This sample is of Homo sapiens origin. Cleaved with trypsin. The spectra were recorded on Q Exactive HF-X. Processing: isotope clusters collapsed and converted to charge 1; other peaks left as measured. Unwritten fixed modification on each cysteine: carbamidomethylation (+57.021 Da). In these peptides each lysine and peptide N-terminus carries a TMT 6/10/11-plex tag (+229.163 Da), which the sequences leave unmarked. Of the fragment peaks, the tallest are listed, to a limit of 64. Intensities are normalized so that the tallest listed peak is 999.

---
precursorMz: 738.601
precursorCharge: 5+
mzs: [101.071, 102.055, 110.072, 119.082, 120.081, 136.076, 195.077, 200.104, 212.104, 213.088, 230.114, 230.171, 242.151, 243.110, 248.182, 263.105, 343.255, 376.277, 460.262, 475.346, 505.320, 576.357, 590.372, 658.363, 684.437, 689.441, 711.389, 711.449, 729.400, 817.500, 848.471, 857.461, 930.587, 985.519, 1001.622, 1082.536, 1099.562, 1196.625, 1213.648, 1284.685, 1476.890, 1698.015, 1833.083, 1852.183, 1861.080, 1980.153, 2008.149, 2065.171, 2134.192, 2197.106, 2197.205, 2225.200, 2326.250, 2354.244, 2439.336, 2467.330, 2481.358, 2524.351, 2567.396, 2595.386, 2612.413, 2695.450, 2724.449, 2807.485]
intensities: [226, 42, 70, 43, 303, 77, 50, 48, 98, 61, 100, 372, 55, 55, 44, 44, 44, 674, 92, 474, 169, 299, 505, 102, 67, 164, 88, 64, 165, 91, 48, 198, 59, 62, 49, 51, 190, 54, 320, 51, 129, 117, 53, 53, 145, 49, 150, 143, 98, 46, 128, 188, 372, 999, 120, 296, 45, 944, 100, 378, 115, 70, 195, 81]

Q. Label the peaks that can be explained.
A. 101.071 imm Q; 102.055 imm E; 120.081 imm F; 136.076 imm Y; 200.104 int(AQ); 212.104 int(QT-H2O); 230.114 int(QT); 230.171 whole tag; 242.151 int(LGA); 263.105 int(FD); 376.277 y1; 475.346 y2; 590.372 y3; 684.437 b4; 848.471 y5-NH3; 1698.015 b11; 1833.083 a12; 1861.080 b12; 1980.153 a13; 2008.149 b13; 2065.171 b14; 2197.205 a15; 2225.200 b15; 2326.250 a16; 2354.244 b16; 2439.336 a17; 2467.330 b17; 2524.351 b18; 2567.396 a19; 2595.386 b19; 2807.485 b21-NH3

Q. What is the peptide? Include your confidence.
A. ALNRPPTYPTKYFGCELGAQTQFDVK - almost certain